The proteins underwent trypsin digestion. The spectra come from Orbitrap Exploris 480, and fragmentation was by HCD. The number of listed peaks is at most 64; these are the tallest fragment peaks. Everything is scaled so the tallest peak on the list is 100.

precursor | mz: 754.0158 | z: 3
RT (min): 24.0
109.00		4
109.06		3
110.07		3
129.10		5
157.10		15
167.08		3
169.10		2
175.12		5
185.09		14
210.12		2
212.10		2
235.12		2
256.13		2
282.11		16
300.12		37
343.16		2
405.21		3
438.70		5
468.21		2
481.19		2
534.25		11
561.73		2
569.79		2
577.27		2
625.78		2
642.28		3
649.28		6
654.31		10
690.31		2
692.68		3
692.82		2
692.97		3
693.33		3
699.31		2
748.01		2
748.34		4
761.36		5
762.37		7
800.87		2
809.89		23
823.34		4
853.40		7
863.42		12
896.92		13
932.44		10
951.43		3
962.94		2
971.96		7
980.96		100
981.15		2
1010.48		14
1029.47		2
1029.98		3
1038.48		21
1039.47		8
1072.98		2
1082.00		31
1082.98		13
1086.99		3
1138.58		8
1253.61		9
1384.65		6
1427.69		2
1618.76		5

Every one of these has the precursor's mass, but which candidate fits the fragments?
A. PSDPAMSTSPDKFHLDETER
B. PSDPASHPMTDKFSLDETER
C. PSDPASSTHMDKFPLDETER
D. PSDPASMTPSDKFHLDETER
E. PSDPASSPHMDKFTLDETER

Answer: E
Matched b and y ions: 13 for A, 14 for B, 17 for C, 14 for D and 29 for E.

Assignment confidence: very strong
Assignments:
immonium H: 110.07
a2: 157.10
b2-H2O: 167.08
internal PA: 169.10
y1: 175.12
b2: 185.09
internal PH: 235.12
internal PAS: 256.13
b3-H2O: 282.11
b3: 300.12
internal PASS: 343.16
y3: 405.21
b9²⁺: 438.70
b5: 468.21
internal PHMD: 481.19
y4: 534.25
b11²⁺: 561.73
y9²⁺: 569.79
internal PASSPH: 577.27
b12²⁺: 625.78
b7: 642.28
y5: 649.28
y17³⁺: 654.31
b13-H2O²⁺: 690.31
y11²⁺: 692.82
y11²⁺ M+1: 693.33
b13²⁺: 699.31
prec-H2O³⁺: 748.01
prec-NH3³⁺: 748.34
y12²⁺: 761.36
y6: 762.37
y13-H2O²⁺: 800.87
y13²⁺: 809.89
y14²⁺: 853.40
y7: 863.42
y15²⁺: 896.92
y16²⁺: 932.44
y17-H2O²⁺: 971.96
y17²⁺: 980.96
y8: 1010.48
y18-H2O²⁺: 1029.47
y18-H2O²⁺ M+1: 1029.98
y18²⁺: 1038.48
y19-H2O²⁺: 1072.98
y19²⁺: 1082.00
y9: 1138.58
y10: 1253.61
y11: 1384.65
y13: 1618.76